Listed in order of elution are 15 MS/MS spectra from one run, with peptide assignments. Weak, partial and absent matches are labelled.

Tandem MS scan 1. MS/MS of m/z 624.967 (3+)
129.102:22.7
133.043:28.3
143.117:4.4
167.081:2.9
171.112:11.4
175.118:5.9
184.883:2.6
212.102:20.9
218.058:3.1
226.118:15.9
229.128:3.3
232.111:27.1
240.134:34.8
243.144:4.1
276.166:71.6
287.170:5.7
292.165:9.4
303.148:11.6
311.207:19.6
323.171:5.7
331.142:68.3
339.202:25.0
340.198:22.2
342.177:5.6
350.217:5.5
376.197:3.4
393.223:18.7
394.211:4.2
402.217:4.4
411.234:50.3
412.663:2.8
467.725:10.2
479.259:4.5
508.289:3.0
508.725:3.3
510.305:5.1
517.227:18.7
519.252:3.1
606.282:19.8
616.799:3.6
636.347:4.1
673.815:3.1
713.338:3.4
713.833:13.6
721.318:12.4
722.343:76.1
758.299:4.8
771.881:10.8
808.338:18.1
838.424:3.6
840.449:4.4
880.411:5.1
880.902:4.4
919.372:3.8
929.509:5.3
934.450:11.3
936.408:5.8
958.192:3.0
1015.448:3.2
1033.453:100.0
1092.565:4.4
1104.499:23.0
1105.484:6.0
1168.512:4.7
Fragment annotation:
175.118	y1+
276.166	y2+
519.252	y4+
606.282	y5+
721.318	y6+
808.338	y7+
936.408	y8+
1033.453	y9+
517.227	y9++
1104.499	y10+
616.799	y11++
673.815	y12++
722.343	y13++
771.881	y14++
880.411	y16++
171.112	b2+
331.142	b3+
840.449	b8+
919.372	y8-NH3+
1015.448	y9-H2O+
508.725	y9-NH3++
713.338	y13-H2O++
713.833	y13-NH3++
376.197	b7-H2O++
143.117	a2+
303.148	a3+
212.102	int PN
218.058	int GC[Carbamidomethyl]
226.118	int PQ
243.144	int NK
340.198	int PNK
411.234	int PNKA
508.289	int PNKAP
636.347	int PNKAPQ
133.043	immonium C(cam)
Top hit: LGC[Carbamidomethyl]VPNKAPQSDSQDTR
Match confidence: very high
Observed mass: 1871.879 Da

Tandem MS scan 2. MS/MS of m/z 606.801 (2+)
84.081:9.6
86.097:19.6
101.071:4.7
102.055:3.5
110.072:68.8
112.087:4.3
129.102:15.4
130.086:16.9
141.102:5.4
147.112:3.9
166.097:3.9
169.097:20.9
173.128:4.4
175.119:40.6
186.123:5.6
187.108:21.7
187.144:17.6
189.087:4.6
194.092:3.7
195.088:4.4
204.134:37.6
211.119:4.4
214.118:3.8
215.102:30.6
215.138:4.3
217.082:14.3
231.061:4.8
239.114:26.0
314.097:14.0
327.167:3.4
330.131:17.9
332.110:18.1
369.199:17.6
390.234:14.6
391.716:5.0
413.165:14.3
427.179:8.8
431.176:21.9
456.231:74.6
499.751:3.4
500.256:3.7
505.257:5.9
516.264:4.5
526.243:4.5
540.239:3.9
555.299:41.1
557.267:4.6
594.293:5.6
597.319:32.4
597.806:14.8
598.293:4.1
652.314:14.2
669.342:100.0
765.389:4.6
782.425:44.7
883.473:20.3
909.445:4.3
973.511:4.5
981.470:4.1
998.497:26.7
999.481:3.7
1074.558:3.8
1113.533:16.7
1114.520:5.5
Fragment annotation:
175.119	y1+
369.199	y3+
456.231	y4+
555.299	y5+
669.342	y6+
782.425	y7+
391.716	y7++
883.473	y8+
998.497	y9+
499.751	y9++
1113.533	y10+
557.267	y10++
215.102	b2+
330.131	b3+
431.176	b4+
652.314	y6-NH3+
981.470	y9-NH3+
413.165	b4-H2O+
187.108	a2+
598.293	parent-NH3++
186.123	int NV-CO
187.144	int TL-CO
189.087	int DT-CO
195.088	int GH
214.118	int NV
215.138	int TL
217.082	int DT
231.061	int DD
314.097	int DDT-H2O
332.110	int DDT
86.097	immonium L/I
110.072	immonium H
112.087	immonium R-NH3
500.256	y9++ isotope
Top hit: VDDTLNVSGHR
Match confidence: very high
Observed mass: 1211.587 Da

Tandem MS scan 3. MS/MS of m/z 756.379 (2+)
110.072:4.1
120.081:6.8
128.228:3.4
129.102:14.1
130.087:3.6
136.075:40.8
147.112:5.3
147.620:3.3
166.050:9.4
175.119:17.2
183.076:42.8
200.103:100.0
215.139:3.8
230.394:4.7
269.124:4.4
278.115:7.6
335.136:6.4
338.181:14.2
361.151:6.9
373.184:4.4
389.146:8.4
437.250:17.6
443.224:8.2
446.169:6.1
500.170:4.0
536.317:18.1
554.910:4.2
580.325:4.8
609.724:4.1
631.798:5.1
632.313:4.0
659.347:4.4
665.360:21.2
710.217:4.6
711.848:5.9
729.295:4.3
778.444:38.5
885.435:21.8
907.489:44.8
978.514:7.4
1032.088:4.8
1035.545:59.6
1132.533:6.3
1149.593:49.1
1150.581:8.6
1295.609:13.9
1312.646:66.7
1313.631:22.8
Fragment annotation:
175.119	y1+
338.181	y2+
437.250	y3+
536.317	y4+
665.360	y5+
778.444	y6+
907.489	y7+
978.514	y8+
1035.545	y9+
1149.593	y10+
1312.646	y11+
200.103	b2+
1295.609	y11-NH3+
711.848	y12-H2O++
183.076	b2-NH3+
278.115	int YN
335.136	int YNG
136.075	immonium Y
Top hit: AQYNGAELEVVYR
Match confidence: very high
Observed mass: 1510.743 Da

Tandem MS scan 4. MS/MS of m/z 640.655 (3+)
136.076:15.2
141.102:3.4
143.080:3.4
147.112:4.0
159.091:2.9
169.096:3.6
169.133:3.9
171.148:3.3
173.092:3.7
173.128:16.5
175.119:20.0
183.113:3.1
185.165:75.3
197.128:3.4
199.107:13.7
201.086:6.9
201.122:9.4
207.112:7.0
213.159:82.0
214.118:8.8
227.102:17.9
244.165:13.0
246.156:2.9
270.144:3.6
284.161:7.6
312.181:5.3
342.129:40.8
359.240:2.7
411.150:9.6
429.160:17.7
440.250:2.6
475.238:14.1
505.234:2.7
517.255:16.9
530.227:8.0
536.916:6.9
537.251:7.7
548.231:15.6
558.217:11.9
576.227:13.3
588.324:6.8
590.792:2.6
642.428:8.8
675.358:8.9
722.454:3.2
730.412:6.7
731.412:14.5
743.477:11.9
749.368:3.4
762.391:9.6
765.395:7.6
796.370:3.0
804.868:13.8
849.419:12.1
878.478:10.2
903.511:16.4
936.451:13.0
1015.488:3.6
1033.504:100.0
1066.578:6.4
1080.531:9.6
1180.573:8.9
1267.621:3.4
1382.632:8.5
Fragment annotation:
175.119	y1+
312.181	y2+
475.238	y3+
588.324	y4+
675.358	y5+
762.391	y6+
849.419	y7+
936.451	y8+
1033.504	y9+
517.255	y9++
1180.573	y10+
590.792	y10++
1382.632	y12+
804.868	y14++
536.916	y14+++
213.159	b2+
1015.488	y9-H2O+
185.165	a2+
169.133	int VP-CO
173.128	int SL-CO
183.113	int SL-H2O
197.128	int VP
199.107	int PE-CO
201.122	int SL
227.102	int PE
342.129	int PED
429.160	int PEDS
576.227	int PEDSF
136.076	immonium Y
537.251	y14+++ isotope
Top hit: LVVPEDSFPSSSSLYHR
Match confidence: very high
Observed mass: 1918.943 Da

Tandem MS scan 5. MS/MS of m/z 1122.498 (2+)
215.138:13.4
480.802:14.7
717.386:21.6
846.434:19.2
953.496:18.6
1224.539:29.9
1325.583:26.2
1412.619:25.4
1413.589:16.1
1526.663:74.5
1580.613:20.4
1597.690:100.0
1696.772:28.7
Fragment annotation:
717.386	y6+
846.434	y7+
1224.539	y10+
1325.583	y11+
1412.619	y12+
1526.663	y13+
1597.690	y14+
1696.772	y15+
215.138	a2+
Top hit: EISSMVANSTSC[Carbamidomethyl]MESVEQVR
Match confidence: high
Observed mass: 2242.981 Da

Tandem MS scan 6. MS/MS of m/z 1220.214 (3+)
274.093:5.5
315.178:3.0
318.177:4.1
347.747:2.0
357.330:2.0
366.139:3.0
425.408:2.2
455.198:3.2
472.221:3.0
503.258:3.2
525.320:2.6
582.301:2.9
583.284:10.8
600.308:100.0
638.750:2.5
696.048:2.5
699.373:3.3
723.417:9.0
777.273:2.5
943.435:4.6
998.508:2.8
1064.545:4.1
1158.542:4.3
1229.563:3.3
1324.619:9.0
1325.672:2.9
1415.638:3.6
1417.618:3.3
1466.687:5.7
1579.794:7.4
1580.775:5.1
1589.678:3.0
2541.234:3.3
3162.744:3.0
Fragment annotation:
318.177	y3+
503.258	y5+
600.308	y6+
699.373	y7+
943.435	y9+
472.221	y9++
1158.542	y11+
1229.563	y12+
1415.638	y14+
1589.678	y16+
315.178	b3+
525.320	b5+
723.417	b7+
1064.545	b10+
1324.619	b12+
1466.687	b14+
1579.794	b15+
583.284	y6-NH3+
Top hit: TGRPLPTPEDMEAALNDC[Carbamidomethyl]TSSGEATNEDVPGQGNK
Match confidence: high
Observed mass: 3657.620 Da

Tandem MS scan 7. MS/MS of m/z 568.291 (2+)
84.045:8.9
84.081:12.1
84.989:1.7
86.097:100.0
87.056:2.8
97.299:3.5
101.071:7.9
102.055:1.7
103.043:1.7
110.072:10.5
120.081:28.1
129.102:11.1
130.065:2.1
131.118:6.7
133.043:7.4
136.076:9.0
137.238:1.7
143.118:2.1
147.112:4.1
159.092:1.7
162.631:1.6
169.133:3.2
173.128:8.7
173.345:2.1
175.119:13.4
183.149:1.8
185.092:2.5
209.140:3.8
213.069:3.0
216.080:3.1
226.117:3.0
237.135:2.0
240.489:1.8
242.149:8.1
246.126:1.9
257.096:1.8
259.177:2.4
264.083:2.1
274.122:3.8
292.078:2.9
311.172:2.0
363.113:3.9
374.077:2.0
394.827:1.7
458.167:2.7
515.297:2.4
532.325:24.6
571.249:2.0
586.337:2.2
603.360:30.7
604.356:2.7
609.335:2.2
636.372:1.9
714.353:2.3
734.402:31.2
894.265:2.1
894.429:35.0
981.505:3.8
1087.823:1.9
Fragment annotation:
175.119	y1+
532.325	y4+
603.360	y5+
734.402	y6+
894.429	y7+
242.149	b3+
515.297	y4-NH3+
586.337	y5-NH3+
101.071	a2+
246.126	int IC[Carbamidomethyl]-CO
264.083	int C[Carbamidomethyl]M-CO
274.122	int IC[Carbamidomethyl]
292.078	int C[Carbamidomethyl]M
363.113	int C[Carbamidomethyl]MA
86.097	immonium L/I
120.081	immonium F
133.043	immonium C(cam)
Top hit: GAIC[Carbamidomethyl]MAPLFR
Match confidence: very high
Observed mass: 1134.567 Da

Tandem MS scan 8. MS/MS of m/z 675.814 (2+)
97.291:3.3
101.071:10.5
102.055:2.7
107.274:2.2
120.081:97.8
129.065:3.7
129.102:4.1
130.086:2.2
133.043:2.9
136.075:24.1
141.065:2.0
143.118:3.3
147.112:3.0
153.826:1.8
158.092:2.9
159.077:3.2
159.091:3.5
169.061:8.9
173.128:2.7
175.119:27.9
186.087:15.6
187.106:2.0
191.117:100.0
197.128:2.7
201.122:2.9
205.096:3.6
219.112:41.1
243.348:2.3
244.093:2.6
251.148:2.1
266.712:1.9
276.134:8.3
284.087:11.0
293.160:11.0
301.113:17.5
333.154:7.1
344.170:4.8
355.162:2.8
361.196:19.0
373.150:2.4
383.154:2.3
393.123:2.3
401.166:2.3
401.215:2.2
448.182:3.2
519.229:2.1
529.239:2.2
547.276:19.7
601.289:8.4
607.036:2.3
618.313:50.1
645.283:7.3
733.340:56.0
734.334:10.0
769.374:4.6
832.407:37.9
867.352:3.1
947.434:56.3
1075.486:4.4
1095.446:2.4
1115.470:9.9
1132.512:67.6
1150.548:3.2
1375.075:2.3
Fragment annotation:
175.119	y1+
361.196	y2+
547.276	y3+
618.313	y4+
733.340	y5+
832.407	y6+
947.434	y7+
1075.486	y8+
1132.512	y9+
219.112	b2+
276.134	b3+
158.092	y1-NH3+
344.170	y2-NH3+
601.289	y4-NH3+
529.239	y8-H2O++
191.117	a2+
186.087	int GQ
205.096	int FG
244.093	int QD
301.113	int GQD
333.154	int FGQ
373.150	int DAW
401.166	int DVDA
448.182	int FGQD
101.071	immonium Q
120.081	immonium F
159.091	immonium W
Top hit: AFGQDVDAWWR
Match confidence: very high
Observed mass: 1349.613 Da

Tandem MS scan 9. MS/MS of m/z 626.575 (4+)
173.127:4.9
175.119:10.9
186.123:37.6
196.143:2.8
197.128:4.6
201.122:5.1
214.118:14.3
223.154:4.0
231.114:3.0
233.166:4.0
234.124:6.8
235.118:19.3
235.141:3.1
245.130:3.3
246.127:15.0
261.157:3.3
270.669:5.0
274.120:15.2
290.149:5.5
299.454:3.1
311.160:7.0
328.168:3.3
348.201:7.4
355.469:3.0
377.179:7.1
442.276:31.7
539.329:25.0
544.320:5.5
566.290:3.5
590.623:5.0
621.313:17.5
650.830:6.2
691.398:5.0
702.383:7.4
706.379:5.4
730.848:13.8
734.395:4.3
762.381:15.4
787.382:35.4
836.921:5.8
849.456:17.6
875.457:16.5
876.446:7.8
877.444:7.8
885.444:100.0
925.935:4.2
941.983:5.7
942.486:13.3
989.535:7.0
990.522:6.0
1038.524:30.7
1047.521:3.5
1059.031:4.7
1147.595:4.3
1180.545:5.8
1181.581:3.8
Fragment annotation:
175.119	y1+
650.830	y11++
730.848	y12++
787.382	y13++
836.921	y14++
885.444	y15++
590.623	y15+++
941.983	y16++
1059.031	y18++
706.379	y18+++
274.120	b2+
621.313	b5+
311.160	b5++
734.395	b6+
876.446	y15-H2O++
246.127	a2+
173.127	int SL-CO
197.128	int PV
201.122	int SL
235.118	int PH
348.201	int LPH
544.320	int PHIPV
Top hit: LC[Carbamidomethyl]LPHIPVLC[Carbamidomethyl]PRPSLETESER
Match confidence: high
Observed mass: 2502.271 Da

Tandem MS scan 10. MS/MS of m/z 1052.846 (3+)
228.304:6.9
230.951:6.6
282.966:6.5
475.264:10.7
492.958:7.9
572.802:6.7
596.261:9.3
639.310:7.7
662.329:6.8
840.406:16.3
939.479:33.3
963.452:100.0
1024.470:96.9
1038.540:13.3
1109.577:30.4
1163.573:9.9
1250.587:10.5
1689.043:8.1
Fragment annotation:
475.264	y5+
963.452	y9+
1163.573	y11+
1250.587	y12+
1024.470	y20++
840.406	b8+
939.479	b9+
1038.540	b10+
1109.577	b11+
596.261	int PPGDQT
Top hit: PATLEEQAVVAPPGDQTAMSSLPFEDTAAGR
Match confidence: high
Observed mass: 3155.516 Da

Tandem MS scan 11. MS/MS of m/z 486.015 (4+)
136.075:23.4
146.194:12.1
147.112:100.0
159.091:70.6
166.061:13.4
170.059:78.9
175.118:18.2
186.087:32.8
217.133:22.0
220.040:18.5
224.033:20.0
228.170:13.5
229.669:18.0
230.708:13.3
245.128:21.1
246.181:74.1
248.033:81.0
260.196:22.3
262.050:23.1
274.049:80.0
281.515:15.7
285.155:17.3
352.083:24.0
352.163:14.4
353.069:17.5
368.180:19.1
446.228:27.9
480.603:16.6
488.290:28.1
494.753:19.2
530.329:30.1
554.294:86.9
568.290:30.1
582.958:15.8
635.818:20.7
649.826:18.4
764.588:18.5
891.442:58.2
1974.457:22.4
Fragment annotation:
147.112	y1+
246.181	y2+
530.329	y5+
891.442	b8+
446.228	b8++
494.753	b9++
568.290	b10++
649.826	b11++
228.170	a3+
285.155	int NAV
352.163	int VHD
136.075	immonium Y
Top hit: GVVHDVFHPFYLNAVVK
Match confidence: high
Observed mass: 1940.031 Da

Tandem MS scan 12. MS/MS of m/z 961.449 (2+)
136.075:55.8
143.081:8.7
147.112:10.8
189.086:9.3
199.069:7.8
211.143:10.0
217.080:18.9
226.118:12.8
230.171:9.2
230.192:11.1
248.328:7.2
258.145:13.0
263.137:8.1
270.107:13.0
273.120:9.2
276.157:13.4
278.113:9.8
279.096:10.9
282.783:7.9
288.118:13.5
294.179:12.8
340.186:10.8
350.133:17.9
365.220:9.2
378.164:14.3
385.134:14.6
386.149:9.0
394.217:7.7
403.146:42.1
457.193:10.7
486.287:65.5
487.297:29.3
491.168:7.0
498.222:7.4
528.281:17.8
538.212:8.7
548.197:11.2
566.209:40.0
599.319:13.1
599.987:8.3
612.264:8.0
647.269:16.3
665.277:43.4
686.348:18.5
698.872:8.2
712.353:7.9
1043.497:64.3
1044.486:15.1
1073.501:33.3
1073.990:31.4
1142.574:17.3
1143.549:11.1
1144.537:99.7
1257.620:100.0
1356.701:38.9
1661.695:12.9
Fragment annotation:
147.112	y1+
294.179	y2+
365.220	y3+
528.281	y4+
599.319	y5+
686.348	y6+
1043.497	y9+
1144.537	y10+
1257.620	y11+
1356.701	y12+
217.080	b2+
288.118	b3+
403.146	b4+
566.209	b5+
665.277	b6+
199.069	b2-H2O+
270.107	b3-H2O+
385.134	b4-H2O+
548.197	b5-H2O+
647.269	b6-H2O+
189.086	a2+
538.212	a5+
263.137	int YV
273.120	int TGN
279.096	int DY
350.133	int ADY
378.164	int DYV
136.075	immonium Y
Top hit: DTADYVITGNWSAYAFK
Match confidence: very high
Observed mass: 1920.883 Da

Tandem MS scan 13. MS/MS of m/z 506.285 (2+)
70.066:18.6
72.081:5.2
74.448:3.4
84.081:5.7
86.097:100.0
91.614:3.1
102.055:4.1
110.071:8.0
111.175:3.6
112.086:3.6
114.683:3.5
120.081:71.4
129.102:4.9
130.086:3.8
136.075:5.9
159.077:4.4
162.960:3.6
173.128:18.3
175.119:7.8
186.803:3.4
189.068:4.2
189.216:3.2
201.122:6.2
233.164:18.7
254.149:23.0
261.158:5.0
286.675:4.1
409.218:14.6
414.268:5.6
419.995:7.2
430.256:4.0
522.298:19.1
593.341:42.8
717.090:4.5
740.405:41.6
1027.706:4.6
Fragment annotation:
175.119	y1+
409.218	y3+
522.298	y4+
593.341	y5+
740.405	y6+
159.077	b2+
254.149	b3-H2O+
173.128	int SL-CO
201.122	int SL
233.164	int LF-CO
261.158	int LF
86.097	immonium L/I
112.086	immonium R-NH3
120.081	immonium F
Top hit: ASLFALFSR
Match confidence: very high
Observed mass: 1010.555 Da

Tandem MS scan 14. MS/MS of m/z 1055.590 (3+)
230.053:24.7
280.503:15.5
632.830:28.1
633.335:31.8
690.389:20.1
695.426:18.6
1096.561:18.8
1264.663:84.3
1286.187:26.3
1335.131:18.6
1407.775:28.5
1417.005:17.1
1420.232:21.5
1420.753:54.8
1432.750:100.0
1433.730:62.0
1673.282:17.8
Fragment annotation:
1096.561	y9+
1264.663	y11+
632.830	y11++
1432.750	y13+
633.335	y11++ isotope
Top hit: VILPTAPVRPVTLNGGFPAPAWTDIFSLSK
Match confidence: low
Observed mass: 3163.748 Da

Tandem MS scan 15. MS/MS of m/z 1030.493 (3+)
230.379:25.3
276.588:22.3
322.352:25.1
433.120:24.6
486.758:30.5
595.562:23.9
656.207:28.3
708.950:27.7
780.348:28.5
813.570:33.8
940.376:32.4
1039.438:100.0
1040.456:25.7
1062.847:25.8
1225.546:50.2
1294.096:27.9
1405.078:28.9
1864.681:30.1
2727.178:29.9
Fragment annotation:
780.348	y7+
940.376	y8+
1039.438	y9+
1225.546	y11+
Top hit: VATAGNAPYTANLFC[Carbamidomethyl]SLLSVVC[Carbamidomethyl]STDTSNR
Match confidence: low
Observed mass: 3088.457 Da

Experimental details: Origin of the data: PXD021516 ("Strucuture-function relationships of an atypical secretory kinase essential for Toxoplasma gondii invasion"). Organism(s): Toxoplasma gondii GT1. Toxoplasma gondii tachyzoites with the rhoptry kinase RON13 knocked down were compared with parental parasites. RON4 was immunoprecipitated and analysed by mass spectrometry to study the RON complex. The study aims to show how RON13 affects phosphorylation and invasion. The enzyme used for digestion was trypsin. Recorded on Q Exactive Plus.